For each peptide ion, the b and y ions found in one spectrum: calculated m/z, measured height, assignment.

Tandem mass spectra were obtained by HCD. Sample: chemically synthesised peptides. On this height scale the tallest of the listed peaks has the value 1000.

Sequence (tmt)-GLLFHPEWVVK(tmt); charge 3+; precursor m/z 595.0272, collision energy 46
287.1917:190 (b1);
376.2757:430 (y1);
399.2472:40 (b5^2+);
400.2757:720 (b2);
447.7736:10 (b6^2+);
475.3441:500 (y2);
512.2949:20 (b7^2+);
513.3598:1000 (b3);
574.4125:250 (y3);
660.4282:590 (b4);
760.4919:130 (y4);
797.4871:70 (b5);
889.5345:40 (y5);
986.5872:20 (y6)

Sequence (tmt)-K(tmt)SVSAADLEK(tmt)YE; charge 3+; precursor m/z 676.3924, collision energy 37
148.0604:10 (y1);
294.2177:60 (b1^2+);
311.1237:30 (y2);
337.7337:220 (b2^2+);
387.2679:190 (b3^2+);
430.7839:350 (b4^2+);
466.3025:210 (b5^2+);
501.8210:110 (b6^2+);
513.2712:10 (y6^2+);
559.3345:1000 (b7^2+);
587.4281:80 (b1);
615.8765:110 (b8^2+);
668.3817:210 (y3);
674.4601:40 (b2);
680.3978:140 (b9^2+);
773.5286:40 (b3);
797.4243:140 (y4);
860.5605:30 (b4);
910.5083:160 (y5);
931.5977:40 (b5);
1002.6348:30 (b6);
1025.5353:80 (y6);
1096.5724:60 (y7);
1117.6617:120 (b7);
1167.6095:30 (y8);
1230.7458:20 (b8);
1254.6415:60 (y9);
1353.7100:10 (y10);
1359.7885:40 (b9);
1440.7419:20 (y11)

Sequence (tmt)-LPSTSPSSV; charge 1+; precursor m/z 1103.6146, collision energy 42
118.0863:20 (y1);
205.1183:90 (y2);
292.1503:60 (y3);
343.2543:1000 (b1);
389.2031:200 (y4);
440.3070:60 (b2);
476.2351:20 (y5);
527.3391:110 (b3);
628.3867:60 (b4);
715.4188:20 (b5)

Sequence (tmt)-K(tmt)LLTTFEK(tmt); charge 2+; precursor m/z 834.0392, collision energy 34
376.2757:980 (y1);
505.3183:300 (y2);
508.3494:50 (b5^2+);
581.8837:70 (b6^2+);
587.4281:1000 (b1);
646.4049:180 (b7^2+);
652.3867:250 (y3);
700.5121:540 (b2);
753.4344:260 (y4);
813.5963:460 (b3);
854.4821:460 (y5);
914.6439:270 (b4);
967.5662:310 (y6);
1015.6916:210 (b5);
1080.6503:420 (y7);
1162.7600:90 (b6);
1291.8026:250 (b7)

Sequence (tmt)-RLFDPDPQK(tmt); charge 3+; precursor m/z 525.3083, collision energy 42
193.6393:70 (b1^2+);
250.1813:40 (b2^2+);
301.1972:70 (y3^2+);
323.7155:50 (b3^2+);
376.2757:250 (y1);
381.2290:1000 (b4^2+);
386.2713:60 (b1);
429.7554:30 (b5^2+);
487.2689:200 (b6^2+);
504.3343:140 (y2);
601.3871:540 (y3);
646.4238:30 (b3);
716.4140:20 (y4);
761.4507:130 (b4);
813.4668:60 (y5);
973.5305:40 (b6)

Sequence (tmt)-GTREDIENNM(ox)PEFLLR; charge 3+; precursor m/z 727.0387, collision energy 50
175.1190:980 (y1);
272.6739:160 (b3^2+);
287.1917:140 (b1);
288.2030:130 (y2);
337.1952:120 (b4^2+);
388.2393:170 (b2);
394.7086:1000 (b5^2+);
401.2871:90 (y3);
451.2507:80 (b6^2+);
515.7720:200 (b7^2+);
544.3405:20 (b3);
548.3555:270 (y4);
572.7935:270 (b8^2+);
629.8149:270 (b9^2+);
673.3831:30 (b4);
677.3981:90 (y5);
774.4509:210 (y6);
788.4100:210 (b5);
901.4941:30 (b6);
1030.5366:70 (b7);
1144.5796:60 (b8);
1258.6226:50 (b9)

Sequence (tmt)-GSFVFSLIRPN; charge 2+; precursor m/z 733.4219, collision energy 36
133.0608:40 (y1);
230.1135:1000 (y2);
287.1917:310 (b1);
374.2237:350 (b2);
386.2146:100 (y3);
499.2987:60 (y4);
521.2921:480 (b3);
612.3828:50 (y5);
618.8687:840 (b9^2+);
620.3605:600 (b4);
667.3951:150 (b10^2+);
699.4148:130 (y6);
767.4290:290 (b5);
846.4832:140 (y7);
854.4610:410 (b6);
945.5516:80 (y8);
967.5450:250 (b7);
1080.6292:120 (b8);
1092.6200:40 (y9);
1179.6521:40 (y10)

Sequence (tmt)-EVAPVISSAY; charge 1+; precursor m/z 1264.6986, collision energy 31
359.2128:270 (b1);
458.2812:510 (b2);
529.3184:1000 (b3);
540.2664:20 (y5);
626.3711:180 (b4);
725.4395:640 (b5);
736.3876:90 (y7);
807.4247:30 (y8);
838.5236:430 (b6);
925.5556:190 (b7);
1012.5876:120 (b8);
1083.6248:100 (b9)

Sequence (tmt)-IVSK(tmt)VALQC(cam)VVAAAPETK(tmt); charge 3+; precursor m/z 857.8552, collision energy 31
343.2543:70 (b1);
352.2130:130 (y4^2+);
376.2757:70 (y1);
387.7316:30 (y5^2+);
442.3227:40 (b2);
443.8099:30 (b4^2+);
477.3234:120 (y2);
493.3441:60 (b5^2+);
528.8627:130 (b6^2+);
529.3547:50 (b3);
585.4047:160 (b7^2+);
606.3660:30 (y3);
649.4340:230 (b8^2+);
703.4188:1000 (y4);
729.4493:450 (b9^2+);
774.4559:350 (y5);
778.9836:650 (b10^2+);
828.5178:730 (b11^2+);
845.4930:300 (y6);
864.0363:650 (b12^2+);
886.6126:10 (b4);
899.5549:570 (b13^2+);
916.5301:340 (y7);
935.0734:420 (b14^2+);
985.6810:20 (b5);
1015.5985:230 (y8);
1056.7181:30 (b6);
1065.6215:30 (y16^2+);
1114.6670:50 (y9);
1115.1556:50 (y17^2+);
1169.8022:40 (b7);
1274.6976:50 (y10);
1297.8608:30 (b8);
1402.7562:20 (y11);
1515.8402:10 (y12);
1556.9598:20 (b10)

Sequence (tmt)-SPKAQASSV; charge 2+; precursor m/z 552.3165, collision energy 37
118.0863:230 (y1);
205.1183:970 (y2);
292.1503:150 (y3);
307.1972:350 (b4^2+);
371.2265:580 (b5^2+);
406.7450:520 (b6^2+);
450.2610:150 (b7^2+);
542.3500:1000 (b3);
613.3871:930 (b4);
741.4457:970 (b5);
812.4828:450 (b6);
899.5148:160 (b7)